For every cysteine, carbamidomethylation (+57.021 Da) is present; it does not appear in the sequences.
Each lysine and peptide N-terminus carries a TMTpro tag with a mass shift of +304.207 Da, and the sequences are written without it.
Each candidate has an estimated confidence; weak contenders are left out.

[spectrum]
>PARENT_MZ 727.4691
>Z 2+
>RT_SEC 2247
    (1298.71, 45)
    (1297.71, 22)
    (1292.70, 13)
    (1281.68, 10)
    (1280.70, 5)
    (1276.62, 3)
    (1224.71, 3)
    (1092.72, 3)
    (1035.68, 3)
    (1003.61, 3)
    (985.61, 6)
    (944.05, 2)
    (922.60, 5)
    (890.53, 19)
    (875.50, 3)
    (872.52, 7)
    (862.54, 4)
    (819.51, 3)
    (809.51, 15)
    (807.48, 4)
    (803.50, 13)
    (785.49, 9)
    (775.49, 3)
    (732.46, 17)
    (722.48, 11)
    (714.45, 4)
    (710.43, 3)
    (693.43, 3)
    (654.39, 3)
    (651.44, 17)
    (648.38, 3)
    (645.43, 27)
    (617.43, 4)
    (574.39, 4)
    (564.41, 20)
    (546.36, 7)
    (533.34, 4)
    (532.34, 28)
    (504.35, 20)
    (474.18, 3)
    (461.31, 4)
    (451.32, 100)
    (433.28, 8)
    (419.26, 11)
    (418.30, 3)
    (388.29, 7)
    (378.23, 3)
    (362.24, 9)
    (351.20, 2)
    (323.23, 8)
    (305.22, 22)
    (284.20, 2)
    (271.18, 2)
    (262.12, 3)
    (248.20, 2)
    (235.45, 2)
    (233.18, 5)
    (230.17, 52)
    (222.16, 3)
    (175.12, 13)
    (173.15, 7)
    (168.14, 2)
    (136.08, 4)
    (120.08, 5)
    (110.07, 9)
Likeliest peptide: GGLISASIK - almost certain, 99%
Modifications: only the fixed ones
Formula: C53[13C]14H118N12[15N]4O18
Explained intensity: 56%
Protein: Calpain-5 (Capn5, O08688)
Measured neutral mass: 1452.924 Da
Residues whose order the peaks leave open: none
Fragment matches:
284.20	internal GLI
305.22	whole tag
362.24	b1
419.26	b2
451.32	y1
504.35	a3
532.34	b3
564.41	y2
617.43	a4
645.43	b4
651.44	y3
714.45	b5-H2O
722.48	y4
732.46	b5
785.49	b6-H2O
803.50	b6
809.51	y5
862.54	a7
872.52	b7-H2O
890.53	b7
922.60	y6
985.61	b8-H2O
1003.61	b8
1035.68	y7

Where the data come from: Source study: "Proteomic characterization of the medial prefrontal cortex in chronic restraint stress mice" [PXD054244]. The origin of the sample is Mus musculus. Conditions of this sample: material: medial prefrontal cortex. The protease used was trypsin. The instrument was Orbitrap Fusion Lumos.